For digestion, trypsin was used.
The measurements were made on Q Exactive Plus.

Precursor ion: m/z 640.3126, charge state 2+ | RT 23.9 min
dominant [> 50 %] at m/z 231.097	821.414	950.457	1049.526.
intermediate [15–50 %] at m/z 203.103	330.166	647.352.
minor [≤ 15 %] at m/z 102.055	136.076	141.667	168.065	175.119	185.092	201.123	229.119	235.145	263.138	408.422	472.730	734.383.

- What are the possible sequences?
  TEVESSPFVER (confident)

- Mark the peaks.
  102.055 [imm. E]; 175.119 [y1]; 185.092 [int SP]; 201.123 [int EV-CO]; 203.103 [a2]; 229.119 [int EV]; 231.097 [b2]; 330.166 [b3]; 647.352 [y5]; 734.383 [y6]; 821.414 [y7]; 950.457 [y8]; 1049.526 [y9]

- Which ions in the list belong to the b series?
  b2 and b3.

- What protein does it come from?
  Heat shock protein 83 (NEZAVI_LOCUS5334, A0A9P0H114), residues 538 to 548.